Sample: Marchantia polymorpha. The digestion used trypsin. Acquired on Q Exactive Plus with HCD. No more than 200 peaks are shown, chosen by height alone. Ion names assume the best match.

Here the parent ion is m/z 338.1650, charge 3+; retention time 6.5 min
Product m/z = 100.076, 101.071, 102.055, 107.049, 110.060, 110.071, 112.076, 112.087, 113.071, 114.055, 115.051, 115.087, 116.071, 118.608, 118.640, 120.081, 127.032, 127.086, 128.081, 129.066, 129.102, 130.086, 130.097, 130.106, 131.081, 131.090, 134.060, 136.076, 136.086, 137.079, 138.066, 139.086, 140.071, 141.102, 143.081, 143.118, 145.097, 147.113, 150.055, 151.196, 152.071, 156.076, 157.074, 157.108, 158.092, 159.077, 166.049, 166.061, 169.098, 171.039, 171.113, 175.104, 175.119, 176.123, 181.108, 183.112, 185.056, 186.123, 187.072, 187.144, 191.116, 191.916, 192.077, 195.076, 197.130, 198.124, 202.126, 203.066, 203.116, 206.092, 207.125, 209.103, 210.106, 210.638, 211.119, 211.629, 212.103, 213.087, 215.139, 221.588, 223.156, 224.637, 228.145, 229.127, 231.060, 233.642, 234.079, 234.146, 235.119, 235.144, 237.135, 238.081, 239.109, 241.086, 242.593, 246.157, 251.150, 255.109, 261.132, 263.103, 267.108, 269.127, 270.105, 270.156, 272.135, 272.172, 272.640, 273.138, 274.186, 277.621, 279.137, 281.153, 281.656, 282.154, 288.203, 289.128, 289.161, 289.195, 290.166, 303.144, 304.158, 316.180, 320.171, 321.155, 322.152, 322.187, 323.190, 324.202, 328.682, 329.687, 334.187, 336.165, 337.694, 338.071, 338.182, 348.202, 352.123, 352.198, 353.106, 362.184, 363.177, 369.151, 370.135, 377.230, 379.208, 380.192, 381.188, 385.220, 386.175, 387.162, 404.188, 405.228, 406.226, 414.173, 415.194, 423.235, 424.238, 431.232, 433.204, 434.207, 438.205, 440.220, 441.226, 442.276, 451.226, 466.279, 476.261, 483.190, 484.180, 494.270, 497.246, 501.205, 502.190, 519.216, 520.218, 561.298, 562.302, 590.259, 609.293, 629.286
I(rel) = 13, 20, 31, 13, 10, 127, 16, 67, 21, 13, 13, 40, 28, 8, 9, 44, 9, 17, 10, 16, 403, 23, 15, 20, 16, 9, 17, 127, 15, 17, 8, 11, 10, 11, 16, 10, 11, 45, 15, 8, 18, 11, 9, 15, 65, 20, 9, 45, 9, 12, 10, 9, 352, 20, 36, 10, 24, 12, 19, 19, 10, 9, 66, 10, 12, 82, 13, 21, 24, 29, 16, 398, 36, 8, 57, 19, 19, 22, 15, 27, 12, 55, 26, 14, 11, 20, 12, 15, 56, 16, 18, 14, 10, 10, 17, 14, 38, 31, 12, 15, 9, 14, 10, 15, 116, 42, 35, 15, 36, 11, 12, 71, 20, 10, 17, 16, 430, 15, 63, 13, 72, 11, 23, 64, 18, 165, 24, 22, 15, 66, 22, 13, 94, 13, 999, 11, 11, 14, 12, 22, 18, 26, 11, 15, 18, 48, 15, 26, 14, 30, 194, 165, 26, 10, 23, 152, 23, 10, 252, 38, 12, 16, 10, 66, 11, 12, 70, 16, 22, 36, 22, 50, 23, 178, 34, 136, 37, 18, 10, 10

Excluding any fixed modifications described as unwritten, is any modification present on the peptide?
No.

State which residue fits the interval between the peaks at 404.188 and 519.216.
The residue mass of aspartate (D) is 115.027, which matches the gap of 115.028.

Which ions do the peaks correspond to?
175.119 -> y1; 289.161 -> y2; 404.188 -> y3; 519.216 -> y4; 209.103 -> b2; 322.187 -> b3; 423.235 -> b4; 494.270 -> b5; 609.293 -> b6; 157.108 -> y1-H2O; 158.092 -> y1-NH3; 272.135 -> y2-NH3; 386.175 -> y3-H2O; 387.162 -> y3-NH3; 501.205 -> y4-H2O; 502.190 -> y4-NH3; 405.228 -> b4-H2O; 203.116 -> b4-H2O^2+; 476.261 -> b5-H2O; 181.108 -> a2; 466.279 -> a5; 159.077 -> AD-CO internal; 187.072 -> AD internal; 187.144 -> LT-CO internal; 197.130 -> LT-H2O internal; 203.066 -> DD-CO internal; 215.139 -> LT internal; 223.156 -> HL-CO internal; 231.060 -> DD internal; 251.150 -> HL internal; 334.187 -> HLT-H2O internal; 352.198 -> HLT internal; 110.071 -> imm H; 112.087 -> imm R-NH3; 176.123 -> y1 M+1; 210.106 -> b2 M+1; 273.138 -> y2-NH3 M+1; 290.166 -> y2 M+1; 323.190 -> b3 M+1; 424.238 -> b4 M+1; 520.218 -> y4 M+1

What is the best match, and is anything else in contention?
AHLTADDNR [0.99]

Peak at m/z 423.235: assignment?
m/z 423.235 represents b4, namely the first 4 residues (AHLT), charge 1+.

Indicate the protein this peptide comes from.
Uncharacterized protein (AXG93_2507s1200, A0A176W5J6), residues 62 to 70.

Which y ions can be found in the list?
y1, y2, y3 and y4.